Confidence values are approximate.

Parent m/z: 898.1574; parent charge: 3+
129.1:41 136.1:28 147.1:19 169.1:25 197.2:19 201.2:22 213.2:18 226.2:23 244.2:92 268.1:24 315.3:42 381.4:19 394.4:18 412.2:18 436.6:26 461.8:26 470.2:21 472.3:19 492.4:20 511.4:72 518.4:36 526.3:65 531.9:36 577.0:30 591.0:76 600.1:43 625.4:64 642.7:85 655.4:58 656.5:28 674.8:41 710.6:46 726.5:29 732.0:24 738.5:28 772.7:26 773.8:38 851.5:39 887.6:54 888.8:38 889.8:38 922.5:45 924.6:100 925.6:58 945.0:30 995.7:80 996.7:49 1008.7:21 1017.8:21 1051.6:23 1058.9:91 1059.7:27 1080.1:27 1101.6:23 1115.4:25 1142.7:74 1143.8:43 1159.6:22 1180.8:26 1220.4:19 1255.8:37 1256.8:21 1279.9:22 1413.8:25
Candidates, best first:
* LQAKDVPVAEEVSALFAGELNPVAPK (99%)
Molecular formula: C122H198N30O38; Precursor error: +0.8 ppm; Matched intensity: 54%; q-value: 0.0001; Protein: AP-3 complex subunit delta-1 (AP3D1, O14617); Neutral mass: 2691.450 Da; Order not shown by the fragments: L1-V6, P7-V8, S13-A14, G18-E19, P22-V23
Labelled peaks: y1-H2O = 129.1; y1 = 147.1; y2-H2O = 226.2; y2 = 244.2; y3 = 315.3; b9²⁺ = 461.8; y5 = 511.4; b10²⁺ = 526.3; b11²⁺ = 591.0; y6 = 625.4; b6 = 655.4; b6+i = 656.5; b14-H2O²⁺ = 710.6; y7 = 738.5; b8 = 851.5; b9 = 922.5; y9 = 924.6; y9+i = 925.6; y10 = 995.7; y10+i = 996.7; b10 = 1051.6; y11 = 1142.7; y11+i = 1143.8; b11 or b23-H2O²⁺ = 1180.8; y12 = 1255.8; y12+i = 1256.8; y14 = 1413.8

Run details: Derived from Homo sapiens. Experimental condition: strain: HEK293T; material: cells; extract: GFP-Trap immunoprecipitate, on-bead tryptic digest. The peptides result from digestion with trypsin. The fragmentation method was HCD, and the measurements were made on Orbitrap Fusion. Expect fragment mass errors of up to 0.5 m/z.